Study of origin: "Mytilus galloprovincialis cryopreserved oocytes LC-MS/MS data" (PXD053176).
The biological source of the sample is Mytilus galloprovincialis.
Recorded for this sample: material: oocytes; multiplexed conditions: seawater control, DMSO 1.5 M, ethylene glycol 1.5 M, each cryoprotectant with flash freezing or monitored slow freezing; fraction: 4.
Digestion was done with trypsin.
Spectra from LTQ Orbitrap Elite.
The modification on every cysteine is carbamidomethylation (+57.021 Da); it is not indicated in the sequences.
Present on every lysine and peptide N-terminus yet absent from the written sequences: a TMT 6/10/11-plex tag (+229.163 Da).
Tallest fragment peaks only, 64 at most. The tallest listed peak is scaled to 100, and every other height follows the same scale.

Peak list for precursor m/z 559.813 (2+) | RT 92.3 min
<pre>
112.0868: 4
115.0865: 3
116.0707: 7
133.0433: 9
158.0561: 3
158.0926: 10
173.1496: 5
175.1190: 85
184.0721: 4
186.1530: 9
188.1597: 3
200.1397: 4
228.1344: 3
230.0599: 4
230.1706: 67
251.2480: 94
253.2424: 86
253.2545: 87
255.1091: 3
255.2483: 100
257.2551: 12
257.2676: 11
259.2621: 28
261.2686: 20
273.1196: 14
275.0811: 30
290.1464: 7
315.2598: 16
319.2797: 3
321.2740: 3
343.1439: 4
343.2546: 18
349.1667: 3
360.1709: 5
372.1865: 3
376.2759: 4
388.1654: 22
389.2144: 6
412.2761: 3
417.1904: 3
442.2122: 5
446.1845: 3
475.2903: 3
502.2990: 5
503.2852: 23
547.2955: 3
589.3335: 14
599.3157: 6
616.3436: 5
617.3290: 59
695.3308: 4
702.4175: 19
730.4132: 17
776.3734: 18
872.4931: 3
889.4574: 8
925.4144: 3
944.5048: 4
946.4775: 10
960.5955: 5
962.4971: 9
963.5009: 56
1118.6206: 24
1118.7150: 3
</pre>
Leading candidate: ICNLVDR
Posterior probability: 0.90
Alternatives: ICNIVDR 0.10
Mass alone cannot separate the I and L versions.
PTMs: only the fixed ones | Monoisotopic mass: 1117.6117 Da | Precursor neutral mass: 1117.611 Da
Fragment annotation, assuming the first: {"y1": 175.12, "cleaved tag": 230.17, "b3": 617.33, "prec": 1118.62, "b2": 503.29, "int CNL": 388.17, "a4": 702.42, "y6": 776.37, "b1": 343.25, "b4": 730.41, "a1": 315.26, "y2-17": 273.12, "a3": 589.33, "y1-17": 158.09, "imm C(cam)": 133.04, "y2": 290.15, "b3-18": 599.32, "y3": 389.21, "y5": 616.34, "y4": 502.30, "imm R-17": 112.09, "b6": 944.50, "a2": 475.29, "y3-17": 372.19}